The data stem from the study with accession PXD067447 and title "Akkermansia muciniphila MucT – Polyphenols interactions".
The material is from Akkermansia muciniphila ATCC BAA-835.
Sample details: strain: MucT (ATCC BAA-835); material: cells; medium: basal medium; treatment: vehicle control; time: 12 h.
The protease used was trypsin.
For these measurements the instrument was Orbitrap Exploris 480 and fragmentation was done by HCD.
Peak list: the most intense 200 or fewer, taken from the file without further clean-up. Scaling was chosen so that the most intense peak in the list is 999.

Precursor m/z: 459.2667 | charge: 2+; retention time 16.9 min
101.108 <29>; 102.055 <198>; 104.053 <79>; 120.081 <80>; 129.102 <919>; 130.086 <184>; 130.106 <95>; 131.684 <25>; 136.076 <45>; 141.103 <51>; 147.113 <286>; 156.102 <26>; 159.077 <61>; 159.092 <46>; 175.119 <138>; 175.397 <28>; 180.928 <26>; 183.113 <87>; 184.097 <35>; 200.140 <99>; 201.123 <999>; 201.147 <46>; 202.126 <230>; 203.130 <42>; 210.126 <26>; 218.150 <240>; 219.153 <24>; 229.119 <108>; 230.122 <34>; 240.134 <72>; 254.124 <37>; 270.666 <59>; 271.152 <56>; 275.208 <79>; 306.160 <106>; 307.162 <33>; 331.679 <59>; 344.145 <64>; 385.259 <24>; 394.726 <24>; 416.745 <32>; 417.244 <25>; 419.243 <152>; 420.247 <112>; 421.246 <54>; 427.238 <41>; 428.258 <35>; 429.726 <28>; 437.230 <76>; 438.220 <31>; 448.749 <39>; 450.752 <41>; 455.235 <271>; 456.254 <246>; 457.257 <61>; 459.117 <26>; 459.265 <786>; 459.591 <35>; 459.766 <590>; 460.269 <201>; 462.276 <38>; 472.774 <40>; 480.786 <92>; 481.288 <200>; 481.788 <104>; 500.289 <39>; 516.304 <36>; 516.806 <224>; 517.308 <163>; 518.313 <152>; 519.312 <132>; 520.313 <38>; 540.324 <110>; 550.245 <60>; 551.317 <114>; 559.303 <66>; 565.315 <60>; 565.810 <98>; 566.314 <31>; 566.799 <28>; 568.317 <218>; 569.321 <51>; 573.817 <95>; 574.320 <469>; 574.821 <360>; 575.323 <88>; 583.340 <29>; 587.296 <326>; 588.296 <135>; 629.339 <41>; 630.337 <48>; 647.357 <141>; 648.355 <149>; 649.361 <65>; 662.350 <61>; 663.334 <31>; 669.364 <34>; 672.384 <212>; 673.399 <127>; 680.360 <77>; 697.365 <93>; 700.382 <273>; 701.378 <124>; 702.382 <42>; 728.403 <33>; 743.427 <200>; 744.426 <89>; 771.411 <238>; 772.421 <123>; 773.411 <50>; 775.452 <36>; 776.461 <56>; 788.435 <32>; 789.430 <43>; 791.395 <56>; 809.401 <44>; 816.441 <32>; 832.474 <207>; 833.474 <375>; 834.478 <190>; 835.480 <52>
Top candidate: RGLEMLAK, 80%; none of these, 20%
Observed mass: 916.519 Da
Identified fragments: 201.123 = y2-NH3; 129.102 = y1-H2O; 459.265 = p++; 459.766 = p++ isotope; 587.296 = b5; 147.113 = y1; 700.382 = b6; 456.254 = b4; 218.150 = y2; 771.411 = b7; 202.126 = y2-NH3 isotope; 672.384 = a6; 460.269 = p++ 2nd isotope; 743.427 = a7; 102.055 = imm(E); 130.086 = y1-NH3; 588.296 = b5 isotope; 772.421 = b7 isotope; 200.140 = y2-H2O; 130.106 = y1-H2O isotope; 744.426 = a7 isotope; 104.053 = imm(M); 559.303 = a5; 457.257 = b4 isotope; 203.130 = y2-NH3 2nd isotope; 450.752 = p-NH3++; 462.276 = y4; 101.108 = imm(K); 219.153 = y2 isotope
Probable second peptide in the scan: DLDAKGKEVLMR, 3+, precursor 458.92. Ions: 175.119 = y1; 229.119 = b2; 306.160 = y2; 344.145 = b3; 419.243 = y3; 518.313 = y4; 647.357 = y5; 775.452 = y6; 832.474 = y7